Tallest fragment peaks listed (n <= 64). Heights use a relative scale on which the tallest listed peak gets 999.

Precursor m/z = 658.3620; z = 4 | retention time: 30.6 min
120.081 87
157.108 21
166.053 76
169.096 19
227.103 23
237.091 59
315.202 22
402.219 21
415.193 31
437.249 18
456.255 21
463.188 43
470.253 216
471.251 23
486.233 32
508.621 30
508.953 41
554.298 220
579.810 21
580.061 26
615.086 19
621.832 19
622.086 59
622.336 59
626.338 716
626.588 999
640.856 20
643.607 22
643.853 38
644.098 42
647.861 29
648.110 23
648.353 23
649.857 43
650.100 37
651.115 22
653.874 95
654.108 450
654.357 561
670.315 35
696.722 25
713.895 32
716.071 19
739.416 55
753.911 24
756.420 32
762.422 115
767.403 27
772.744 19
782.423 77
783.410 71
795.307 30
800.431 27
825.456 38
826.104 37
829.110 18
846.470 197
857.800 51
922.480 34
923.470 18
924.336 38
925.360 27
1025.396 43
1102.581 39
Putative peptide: REEAPSLRPAPPPISGGGYRARPAK
Assignment confidence: highly likely, 90%
Elemental formula: C115H188N38O33; Theoretical neutral mass: 2629.4201 Da; Error: -0.5 ppm; Matched intensity: 43%; Protein match: Fibrinogen beta chain (FGB, P02675); Organism: Homo sapiens; Order not fixed by the main ion series: P5-S6, L7-R8, P9-A10, P12-I14, S15-R22, P23-K25
Peaks accounted for:
120.081 87 n/a
157.108 21 n/a
166.053 76 n/a
169.096 19 n/a
227.103 23 n/a
237.091 59 n/a
315.202 22 y(3)
402.219 21 b(11)+++
415.193 31 b(3)
437.249 18 n/a
456.255 21 n/a
463.188 43 n/a
470.253 216 b(8)++
471.251 23 n/a
486.233 32 b(4)
508.621 30 y(15)+++
508.953 41 y(15)+++ 13C
554.298 220 b(10)++
579.810 21 n/a
580.061 26 n/a
615.086 19 n/a
621.832 19 n/a
622.086 59 n/a
622.336 59 n/a
626.338 716 n/a
626.588 999 n/a
640.856 20 n/a
643.607 22 n/a
643.853 38 n/a
644.098 42 n/a
647.861 29 n/a
648.110 23 n/a
648.353 23 n/a
649.857 43 n/a
650.100 37 n/a
651.115 22 n/a
653.874 95 n/a
654.108 450 p-NH3++++
654.357 561 p-NH3++++ 13C
670.315 35 b(6)
696.722 25 n/a
713.895 32 y(14)++
716.071 19 n/a
739.416 55 y(22)+++
753.911 24 y(15)-NH3++
756.420 32 b(14)++
762.422 115 y(15)++
767.403 27 n/a
772.744 19 b(22)+++
782.423 77 y(23)+++
783.410 71 n/a
795.307 30 n/a
800.431 27 n/a
825.456 38 y(24)+++
826.104 37 n/a
829.110 18 n/a
846.470 197 y(17)++
857.800 51 n/a
922.480 34 b(8)-NH3
923.470 18 n/a
924.336 38 n/a
925.360 27 n/a
1025.396 43 n/a
1102.581 39 y(11)-NH3

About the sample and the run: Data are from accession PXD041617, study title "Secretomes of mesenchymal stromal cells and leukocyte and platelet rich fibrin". The sample originates from Homo sapiens. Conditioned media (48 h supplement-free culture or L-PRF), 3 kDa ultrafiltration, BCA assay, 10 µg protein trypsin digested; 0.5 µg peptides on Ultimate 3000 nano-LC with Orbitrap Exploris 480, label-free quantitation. The sample: material: L-PRF conditioned medium; extract: conditioned medium, 3 kDa ultrafiltration. Protein cleavage by trypsin. Which fragmentation method? HCD.